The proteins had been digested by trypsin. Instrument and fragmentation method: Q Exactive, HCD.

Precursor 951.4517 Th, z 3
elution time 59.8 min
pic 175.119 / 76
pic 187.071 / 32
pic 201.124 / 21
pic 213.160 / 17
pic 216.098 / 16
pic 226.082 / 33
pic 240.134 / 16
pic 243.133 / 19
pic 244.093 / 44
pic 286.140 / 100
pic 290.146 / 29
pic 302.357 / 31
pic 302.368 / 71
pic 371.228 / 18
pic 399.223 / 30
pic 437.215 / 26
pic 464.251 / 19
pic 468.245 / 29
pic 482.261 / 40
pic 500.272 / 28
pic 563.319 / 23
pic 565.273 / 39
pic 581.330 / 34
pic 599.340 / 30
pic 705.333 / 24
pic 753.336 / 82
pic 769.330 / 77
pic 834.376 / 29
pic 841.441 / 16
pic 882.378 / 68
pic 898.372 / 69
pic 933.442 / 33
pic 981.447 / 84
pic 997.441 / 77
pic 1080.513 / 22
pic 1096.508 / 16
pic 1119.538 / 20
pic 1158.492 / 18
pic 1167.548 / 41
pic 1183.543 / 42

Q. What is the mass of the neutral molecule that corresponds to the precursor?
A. Neutral mass: 2851.333 Da; formula: (m/z − 1.00728) × 3.

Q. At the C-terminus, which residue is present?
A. R, arginine.

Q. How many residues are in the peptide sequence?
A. 26 residues long.

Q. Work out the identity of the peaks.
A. 175.119 y1 +R; 290.146 y2 +D; 437.215 y3 +F; 565.273 y4 +Q; 769.330 y6 +GM(ox); 898.372 y7 +E; 997.441 y8 +V; 1096.508 y9 +V; 1183.543 y10 +S; 187.071 b2 +EG; 286.140 b3 +V; 399.223 b4 +I; 500.272 b5 +T; 599.340 b6 +V; 705.333 y6-64; 834.376 y7-64; 933.442 y8-64; 1119.538 y10-64; 482.261 b5-18; 581.330 b6-18; 1167.548 b12-17; 371.228 a4; 201.124 int TV; 213.160 int VI; 216.098 int EN-28; 226.082 int EN-18; 243.133 int LE; 244.093 int EN

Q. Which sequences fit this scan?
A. EGVITVEDGNGLENELSVVEGM(ox)QFDR
Reliability: 99%
Other candidates: n/a

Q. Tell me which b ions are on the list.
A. b2, b3, b4, b5 and b6.

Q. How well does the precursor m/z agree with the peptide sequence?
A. The m/z calculates to 951.4467, so the error is +5.3 ppm.